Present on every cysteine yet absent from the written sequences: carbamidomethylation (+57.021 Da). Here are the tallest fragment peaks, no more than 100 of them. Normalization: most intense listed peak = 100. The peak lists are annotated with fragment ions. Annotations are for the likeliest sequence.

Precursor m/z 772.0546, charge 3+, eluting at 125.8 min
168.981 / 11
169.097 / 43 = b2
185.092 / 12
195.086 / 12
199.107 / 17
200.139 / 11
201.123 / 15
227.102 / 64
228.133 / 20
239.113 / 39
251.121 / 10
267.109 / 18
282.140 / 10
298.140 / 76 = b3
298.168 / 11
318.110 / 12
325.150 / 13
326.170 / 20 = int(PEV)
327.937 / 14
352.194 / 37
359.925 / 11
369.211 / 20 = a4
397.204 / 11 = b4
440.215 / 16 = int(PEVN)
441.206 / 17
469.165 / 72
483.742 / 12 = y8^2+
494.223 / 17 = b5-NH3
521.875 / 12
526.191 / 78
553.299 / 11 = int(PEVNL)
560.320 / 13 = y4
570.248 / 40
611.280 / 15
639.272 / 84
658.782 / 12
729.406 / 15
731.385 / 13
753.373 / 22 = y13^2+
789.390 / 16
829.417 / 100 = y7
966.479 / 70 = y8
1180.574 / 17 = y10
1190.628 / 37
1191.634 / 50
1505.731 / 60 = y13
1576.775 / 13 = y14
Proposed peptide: APEVNLNAPEVDVHGPDWNLK 90%
Calculated mass: 2313.1390 Da
Explained intensity: 39%
Bond coverage: 9 of 20
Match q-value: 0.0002
Precursor neutral mass: 2313.142 Da
Residues the ladder does not order: A1-P2, N5-N7, P9-V11, D12-V13, G15-D17, W18-K21

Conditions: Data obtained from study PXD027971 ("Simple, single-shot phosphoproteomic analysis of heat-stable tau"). Species listed for the study: Macaca mulatta and Rattus norvegicus. The study develops an antibody-free, single-shot LC-MS/MS method to profile phosphorylation across the whole heat-stable tau protein, first in young versus aged rat frontal cortex and then in rhesus macaque prefrontal cortex. Macaques of different ages, young (<18 years) and aged (>18 years), including an aged animal with known low tau phosphorylation, were analysed. Each sample was run as total lysate and after TiO2 phosphopeptide enrichment, using either DTT or TCEP reduction. Recorded for this sample: material: dorsolateral prefrontal cortex; time: 19.5 years of age; age group: aged, low tau phosphorylation; extract: heat-stable fraction, total lysate (unenriched). The sample was digested using trypsin. Which instrument? Q Exactive.